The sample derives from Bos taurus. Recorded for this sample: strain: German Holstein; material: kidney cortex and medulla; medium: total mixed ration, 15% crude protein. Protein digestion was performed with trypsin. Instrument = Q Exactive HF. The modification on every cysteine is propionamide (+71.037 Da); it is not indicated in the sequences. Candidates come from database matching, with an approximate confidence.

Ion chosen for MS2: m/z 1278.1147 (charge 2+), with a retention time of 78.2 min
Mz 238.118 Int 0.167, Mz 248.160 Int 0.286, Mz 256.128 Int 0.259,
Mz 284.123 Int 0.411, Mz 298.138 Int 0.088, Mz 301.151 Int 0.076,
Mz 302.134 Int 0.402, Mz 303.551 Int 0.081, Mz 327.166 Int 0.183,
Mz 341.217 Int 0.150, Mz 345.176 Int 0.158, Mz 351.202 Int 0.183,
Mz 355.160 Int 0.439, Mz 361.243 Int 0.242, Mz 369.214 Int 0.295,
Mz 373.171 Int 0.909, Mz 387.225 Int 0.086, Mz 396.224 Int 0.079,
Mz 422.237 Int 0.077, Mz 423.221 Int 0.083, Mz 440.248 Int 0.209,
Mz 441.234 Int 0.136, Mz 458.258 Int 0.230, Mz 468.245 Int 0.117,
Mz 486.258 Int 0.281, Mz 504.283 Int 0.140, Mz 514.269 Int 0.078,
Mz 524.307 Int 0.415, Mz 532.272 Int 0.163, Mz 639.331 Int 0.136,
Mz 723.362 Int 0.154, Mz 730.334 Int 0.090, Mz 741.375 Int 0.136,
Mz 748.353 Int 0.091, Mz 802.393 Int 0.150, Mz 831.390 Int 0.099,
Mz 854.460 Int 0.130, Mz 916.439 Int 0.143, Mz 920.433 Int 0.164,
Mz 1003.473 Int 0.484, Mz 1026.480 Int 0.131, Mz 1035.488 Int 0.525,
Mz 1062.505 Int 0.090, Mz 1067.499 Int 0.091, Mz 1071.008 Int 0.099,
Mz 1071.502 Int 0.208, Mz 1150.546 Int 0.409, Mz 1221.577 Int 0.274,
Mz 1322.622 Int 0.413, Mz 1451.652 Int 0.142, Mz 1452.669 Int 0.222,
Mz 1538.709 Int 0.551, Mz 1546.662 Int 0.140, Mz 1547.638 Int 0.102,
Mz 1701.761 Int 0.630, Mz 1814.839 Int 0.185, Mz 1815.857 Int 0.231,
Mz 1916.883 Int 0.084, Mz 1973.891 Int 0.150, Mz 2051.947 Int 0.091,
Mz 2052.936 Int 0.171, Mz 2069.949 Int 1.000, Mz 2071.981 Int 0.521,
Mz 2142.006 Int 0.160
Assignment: IN(deam)SVAPGTIYSETAFSNYDYLTK
Estimated confidence: more likely than not
Neutral mass: 2554.215 Da
Annotated peaks: internal PGT-H2O at 238.118 | y2 at 248.160 | internal PGT at 256.128 | internal N(deam)SV-H2O at 284.123 | b3-H2O at 298.138 | internal N(deam)SV at 302.134 | internal APGT at 327.166 | y3 at 361.243 | internal PGTI at 369.214 | internal N(deam)SVA at 373.171 | a5 at 458.258 | b5-H2O at 468.245 | b5 at 486.258 | y4 at 524.307 | internal PGTIY at 532.272 | y5 at 639.331 | b8-H2O at 723.362 | b8 at 741.375 | y6 at 802.393 | b9 at 854.460 | y7 at 916.439 | y8 at 1003.473 | y18-H2O^2 at 1026.480 | y18^2 at 1035.488 | y19-NH3^2 at 1062.505 | y19^2 at 1071.008 | y19^2 isotope at 1071.502 | y9 at 1150.546 | y10 at 1221.577 | y11 at 1322.622 | y12 at 1451.652 | y13 at 1538.709 | y14 at 1701.761 | y15 at 1814.839 | y15 isotope at 1815.857 | b18 at 1916.883 | y18-H2O at 2051.947 | y18-NH3 at 2052.936 | y18 at 2069.949